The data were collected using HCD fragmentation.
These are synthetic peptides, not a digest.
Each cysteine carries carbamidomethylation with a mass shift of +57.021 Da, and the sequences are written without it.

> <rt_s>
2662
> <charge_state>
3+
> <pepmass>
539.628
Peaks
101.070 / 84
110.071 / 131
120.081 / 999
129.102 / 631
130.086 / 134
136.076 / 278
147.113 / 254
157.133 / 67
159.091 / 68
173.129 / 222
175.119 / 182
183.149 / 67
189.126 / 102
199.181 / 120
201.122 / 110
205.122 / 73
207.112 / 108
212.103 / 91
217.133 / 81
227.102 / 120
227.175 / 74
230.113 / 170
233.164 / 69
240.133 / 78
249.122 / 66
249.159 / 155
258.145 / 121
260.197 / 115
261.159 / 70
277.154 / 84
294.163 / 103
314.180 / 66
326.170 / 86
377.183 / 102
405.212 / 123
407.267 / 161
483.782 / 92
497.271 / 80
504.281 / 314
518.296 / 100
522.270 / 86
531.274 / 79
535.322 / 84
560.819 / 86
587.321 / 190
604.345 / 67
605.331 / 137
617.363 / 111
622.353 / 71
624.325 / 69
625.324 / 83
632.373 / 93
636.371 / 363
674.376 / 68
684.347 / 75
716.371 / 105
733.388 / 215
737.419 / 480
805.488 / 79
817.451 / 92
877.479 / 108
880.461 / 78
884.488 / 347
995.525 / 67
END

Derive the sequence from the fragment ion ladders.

A neutral mass of 1615.862 Da follows from the precursor at m/z 539.628 with charge 3+.

Take water plus a proton (19.018) as the start and read the y series from the C-terminus:
y1 147.113: +128.095 = K
y2 260.197: +113.084 = L/I
y3 407.267: +147.070 = F
y4 535.322: +128.055 = Q
y5 636.371: +101.049 = T
y6 737.419: +101.048 = T
y7 884.488: +147.069 = F
MH+ minus the last y ion: 732.38 = an unread stretch

b series, N-terminal residue first, counted from a proton (1.007):
b2 258.145: +257.138 = a gap consistent with E + K, or R + T
b3 405.212: +147.067 = F
b4 504.281: +99.069 = V
b5 605.331: +101.050 = T
b6 733.388: +128.057 = Q
b7 880.461: +147.073 = F

Reading, N- to C-terminus: <gap 257.138>FVTQFTTQFLK (unresolved stretches are given as masses). Mass does not tell L from I, so L stands for either.

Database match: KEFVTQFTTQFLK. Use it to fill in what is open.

KE accounts for the 257.138 gap (calc. 257.138).
Whole peptide: calculated 1615.861 Da, measured 1615.862.

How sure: 99%
Annotation: 101.070 -> Imm-Q, 120.081 -> Imm-F, 129.102 -> y1-H2O+, 130.086 -> y1-NH3+, 147.113 -> y1+, 173.129 -> int. VT-CO, 201.122 -> int. VT, 212.103 -> int. TQ-H2O, 230.113 -> int. TQ, 233.164 -> int. FL-CO, 240.133 -> b2-H2O+, 249.122 -> int. FT, 258.145 -> b2+, 260.197 -> y2+, 261.159 -> int. FL, 294.163 -> b5-H2O++, 377.183 -> int. TQF, 405.212 -> b3+, 407.267 -> y3+, 504.281 -> b4+, 518.296 -> y4-NH3+, 535.322 -> y4+, 587.321 -> b5-H2O+, 605.331 -> b5+, 636.371 -> y5+, 733.388 -> b6+, 737.419 -> y6+, 880.461 -> b7+, 884.488 -> y7+, 995.525 -> y8-NH3+